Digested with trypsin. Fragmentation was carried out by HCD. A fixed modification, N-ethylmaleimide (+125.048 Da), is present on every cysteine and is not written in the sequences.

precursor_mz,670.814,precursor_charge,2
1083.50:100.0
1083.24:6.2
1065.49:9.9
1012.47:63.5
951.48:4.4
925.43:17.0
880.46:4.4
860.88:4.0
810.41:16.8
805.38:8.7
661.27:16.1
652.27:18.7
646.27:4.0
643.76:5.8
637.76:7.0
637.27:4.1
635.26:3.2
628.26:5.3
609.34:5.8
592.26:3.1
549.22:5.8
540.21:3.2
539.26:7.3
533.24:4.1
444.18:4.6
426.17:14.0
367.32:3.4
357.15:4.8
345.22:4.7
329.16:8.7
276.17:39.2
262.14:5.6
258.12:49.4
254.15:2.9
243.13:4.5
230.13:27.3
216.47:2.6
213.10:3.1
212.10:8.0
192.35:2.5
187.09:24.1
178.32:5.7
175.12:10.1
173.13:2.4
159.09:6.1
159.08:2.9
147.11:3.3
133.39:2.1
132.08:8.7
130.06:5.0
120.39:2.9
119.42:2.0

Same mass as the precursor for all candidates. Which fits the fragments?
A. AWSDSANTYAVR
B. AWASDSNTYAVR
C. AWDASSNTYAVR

Answer: B

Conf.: 99%
Fragment annotation:
ion	m/z
y1	175.12
y3	345.22
y5	609.34
y7	810.41
y8	925.43
y9	1012.47
y10	1083.50
b2	258.12
b3	329.16
y10-18	1065.49
y10-18^2+	533.24
a2	230.13
internal AS	159.08
immonium W	159.09